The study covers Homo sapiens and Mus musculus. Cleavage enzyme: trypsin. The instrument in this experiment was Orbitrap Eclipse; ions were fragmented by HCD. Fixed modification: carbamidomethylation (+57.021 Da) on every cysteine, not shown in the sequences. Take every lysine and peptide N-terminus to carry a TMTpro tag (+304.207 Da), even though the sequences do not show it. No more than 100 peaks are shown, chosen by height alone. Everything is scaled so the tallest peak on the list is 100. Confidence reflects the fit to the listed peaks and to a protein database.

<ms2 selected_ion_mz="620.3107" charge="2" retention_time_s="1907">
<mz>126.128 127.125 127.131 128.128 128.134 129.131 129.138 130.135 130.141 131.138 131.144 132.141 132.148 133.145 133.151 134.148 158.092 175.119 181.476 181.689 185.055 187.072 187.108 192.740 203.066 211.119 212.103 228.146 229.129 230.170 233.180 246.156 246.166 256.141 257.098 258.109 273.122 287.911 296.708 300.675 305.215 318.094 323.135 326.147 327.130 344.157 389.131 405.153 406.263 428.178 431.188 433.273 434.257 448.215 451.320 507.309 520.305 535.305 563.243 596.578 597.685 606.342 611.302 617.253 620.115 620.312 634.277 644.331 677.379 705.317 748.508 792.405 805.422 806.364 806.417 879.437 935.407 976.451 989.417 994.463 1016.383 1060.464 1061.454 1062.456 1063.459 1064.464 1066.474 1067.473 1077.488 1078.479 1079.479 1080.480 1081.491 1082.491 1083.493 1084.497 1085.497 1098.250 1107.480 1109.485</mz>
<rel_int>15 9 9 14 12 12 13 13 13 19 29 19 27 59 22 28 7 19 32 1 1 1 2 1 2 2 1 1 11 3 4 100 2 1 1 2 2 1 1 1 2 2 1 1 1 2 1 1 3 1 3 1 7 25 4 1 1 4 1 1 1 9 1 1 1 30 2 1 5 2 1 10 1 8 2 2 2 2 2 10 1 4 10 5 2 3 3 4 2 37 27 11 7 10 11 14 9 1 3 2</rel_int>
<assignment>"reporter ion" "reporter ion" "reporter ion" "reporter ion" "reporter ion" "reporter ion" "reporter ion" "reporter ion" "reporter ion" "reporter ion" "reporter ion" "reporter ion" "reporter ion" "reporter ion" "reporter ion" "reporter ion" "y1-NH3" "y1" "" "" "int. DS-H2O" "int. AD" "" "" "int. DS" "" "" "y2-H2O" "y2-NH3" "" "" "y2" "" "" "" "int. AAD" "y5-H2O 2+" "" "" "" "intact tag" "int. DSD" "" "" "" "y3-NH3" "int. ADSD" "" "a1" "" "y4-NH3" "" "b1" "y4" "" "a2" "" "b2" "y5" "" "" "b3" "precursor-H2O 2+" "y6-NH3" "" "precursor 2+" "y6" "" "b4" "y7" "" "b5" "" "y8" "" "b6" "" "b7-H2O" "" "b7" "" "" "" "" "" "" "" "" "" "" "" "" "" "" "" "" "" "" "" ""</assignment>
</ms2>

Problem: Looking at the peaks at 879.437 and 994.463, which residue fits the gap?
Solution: It works out to 115.026, which fits aspartate (D) (residue mass 115.027).

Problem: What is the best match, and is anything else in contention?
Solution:
1. ETAADSDAR (high, 99%)